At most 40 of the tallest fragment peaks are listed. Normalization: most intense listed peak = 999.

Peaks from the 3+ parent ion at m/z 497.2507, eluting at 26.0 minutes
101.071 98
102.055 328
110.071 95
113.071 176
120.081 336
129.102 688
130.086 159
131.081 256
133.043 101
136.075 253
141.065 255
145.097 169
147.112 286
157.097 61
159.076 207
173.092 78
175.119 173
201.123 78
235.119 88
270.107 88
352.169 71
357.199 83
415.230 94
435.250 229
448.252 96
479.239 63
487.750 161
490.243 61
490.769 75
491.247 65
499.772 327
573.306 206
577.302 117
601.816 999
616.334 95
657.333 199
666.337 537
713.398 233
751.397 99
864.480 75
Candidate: GTEGFERPPASVSR
Probability correct: 99%
Mass error: -1.2 ppm
Protein: Uncharacterized protein SPEM2 (SPEM2, Q0P670)
Location: 317-330
Measured neutral mass: 1488.730 Da
Order taken from the database: G1-T2, P9-A10, S11-S13
Assigned peaks: y11 2+ = 601.816 | y12 2+ = 666.337 | F immonium = 120.081 | E immonium = 102.055 | y9 2+ = 499.772 | a2 = 131.081 | b2-H2O = 141.065 | y7 = 713.398 | y8 2+ = 435.250 | b2 = 159.076 | y10 2+ = 573.306 | y12-H2O 2+ = 657.333 | y1 = 175.119 | y4 = 448.252 | y6 = 616.334 | b3-H2O = 270.107 | y7 2+ = 357.199 | y9-H2O 2+ = 490.769 | p-H2O 3+ = 491.247 | GFER internal = 490.243

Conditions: The biological source of the sample is Homo sapiens. Sample conditions: material: ejaculated spermatozoa. The sample was digested using trypsin. The peptide ions were fragmented by HCD.